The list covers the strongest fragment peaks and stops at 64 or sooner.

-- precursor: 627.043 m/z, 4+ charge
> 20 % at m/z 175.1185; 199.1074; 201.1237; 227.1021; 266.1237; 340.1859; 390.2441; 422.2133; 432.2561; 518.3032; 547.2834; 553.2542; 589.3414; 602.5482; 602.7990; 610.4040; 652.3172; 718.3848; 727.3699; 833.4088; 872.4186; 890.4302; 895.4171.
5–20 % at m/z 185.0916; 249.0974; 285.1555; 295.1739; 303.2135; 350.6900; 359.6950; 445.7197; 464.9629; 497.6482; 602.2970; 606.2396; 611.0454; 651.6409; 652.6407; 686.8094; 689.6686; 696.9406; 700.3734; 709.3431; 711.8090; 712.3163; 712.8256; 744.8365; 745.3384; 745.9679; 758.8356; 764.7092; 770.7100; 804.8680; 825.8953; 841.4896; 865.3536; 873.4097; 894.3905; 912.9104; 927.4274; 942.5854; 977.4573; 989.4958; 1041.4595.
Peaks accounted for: y8 at 890.4302, y1 at 175.1185, y5 at 589.3414, b5 at 553.2542, y4 at 518.3032, b2 at 266.1237, b6 at 652.3172, b4 at 422.2133, y6 at 718.3848, y7 at 833.4088, y3 at 390.2441, y8-H2O at 872.4186, b14(2+) at 758.8356, y8-NH3 at 873.4097, y6-H2O at 700.3734, b2-NH3 at 249.0974, y5(2+) at 295.1739, b10-CH4SO at 977.4573, y17(2+) at 927.4274, y8(2+) at 445.7197, b7 at 709.3431, y9 at 989.4958, b17(2+) at 894.3905, internal-QGV at 285.1555, y6-H2O(2+) at 350.6900, y6(2+) at 359.6950, y18(3+) at 651.6409, b10 at 1041.4595, p-CH4SO(4+) at 611.0454, y2 at 303.2135
Call: HQGVMVGM(+15.99)GQKDS(-18.01)YVGDEAQSKR - 75%; else HQGVMVGM(+15.99)GQKD(-18.01)SYVGDEAQSKR - 10%
Observed mass: 2504.143 Da

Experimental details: Organisms in this study: Homo sapiens and Doryteuthis pealeii. Multi-protease digestion for abundance proteomics, phosphopeptide enrichment, and solvent-shift protein stability assays; LC-MS/MS on an Orbitrap Exploris 480. Enzyme used for proteolysis: trypsin. Fragmentation: HCD; instrument: Orbitrap Exploris 480.